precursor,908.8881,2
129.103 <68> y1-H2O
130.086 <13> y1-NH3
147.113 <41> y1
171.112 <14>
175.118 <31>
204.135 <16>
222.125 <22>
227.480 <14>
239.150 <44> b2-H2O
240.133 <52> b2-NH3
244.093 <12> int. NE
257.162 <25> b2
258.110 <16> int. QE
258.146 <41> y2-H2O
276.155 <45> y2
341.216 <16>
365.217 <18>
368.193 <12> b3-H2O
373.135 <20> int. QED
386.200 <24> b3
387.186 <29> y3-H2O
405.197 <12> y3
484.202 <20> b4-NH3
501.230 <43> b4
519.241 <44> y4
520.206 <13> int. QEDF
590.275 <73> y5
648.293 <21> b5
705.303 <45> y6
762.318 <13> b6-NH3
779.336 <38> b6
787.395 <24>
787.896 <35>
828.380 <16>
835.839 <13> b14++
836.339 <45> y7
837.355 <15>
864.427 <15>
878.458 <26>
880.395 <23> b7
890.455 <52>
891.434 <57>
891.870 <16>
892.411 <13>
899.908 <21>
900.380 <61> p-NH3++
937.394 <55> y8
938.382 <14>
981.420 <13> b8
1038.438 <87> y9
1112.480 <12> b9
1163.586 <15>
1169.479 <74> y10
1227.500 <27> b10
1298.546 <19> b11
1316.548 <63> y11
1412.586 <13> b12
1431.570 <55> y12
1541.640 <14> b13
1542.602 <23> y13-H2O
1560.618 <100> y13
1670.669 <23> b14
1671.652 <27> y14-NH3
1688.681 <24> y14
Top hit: KQEDFMTTMDANEEK
Confidence: very strong, 99%
Other contenders: none
Modifications: none
Molecular formula: C74H117N19O30S2
Theoretical neutral mass: 1815.7655 Da
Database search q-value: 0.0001
Residues whose order the peaks leave open: none

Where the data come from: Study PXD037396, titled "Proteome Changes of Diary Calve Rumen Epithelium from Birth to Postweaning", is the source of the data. Sample organism: Bos taurus. Experimental condition: strain: Holstein; material: rumen epithelium. The peptides result from digestion with trypsin. MS instrument: Q Exactive HF | fragmentation: HCD.